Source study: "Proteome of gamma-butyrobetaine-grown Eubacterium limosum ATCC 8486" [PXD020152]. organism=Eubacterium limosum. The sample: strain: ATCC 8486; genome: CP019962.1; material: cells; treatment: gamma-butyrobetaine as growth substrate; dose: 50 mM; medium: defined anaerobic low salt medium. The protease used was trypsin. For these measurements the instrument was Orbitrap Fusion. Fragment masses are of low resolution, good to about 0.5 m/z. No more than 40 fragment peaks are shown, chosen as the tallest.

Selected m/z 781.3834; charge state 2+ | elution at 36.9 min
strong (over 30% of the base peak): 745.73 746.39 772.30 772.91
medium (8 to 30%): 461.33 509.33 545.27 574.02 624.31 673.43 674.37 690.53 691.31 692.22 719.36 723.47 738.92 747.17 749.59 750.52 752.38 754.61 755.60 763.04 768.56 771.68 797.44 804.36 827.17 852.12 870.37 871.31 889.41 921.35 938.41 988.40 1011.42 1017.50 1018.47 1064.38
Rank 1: DTLNTFFVDTFNK - 99%
Modified residues: none
Matched intensity: 32%
Backbone bonds with an ion: 6 of 12
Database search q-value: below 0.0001
Protein match: HTH-type transcriptional regulator SarZ (B2M23_08710, A0A1H0LP78)
Position in protein: 7-19
Order taken from the database: D1-T2, L3-T5, T10-K13
Explained peaks: 772.30: precursor-H2O++, 870.37: y7, 1017.50: y8, 673.43: y11++, 624.31: y5, 938.41: b8, 692.22: b6, 723.47: y6, 871.31: y7 isotope, 509.33: y4, 545.27: b5, 921.35: b8-NH3, 1018.47: y8 isotope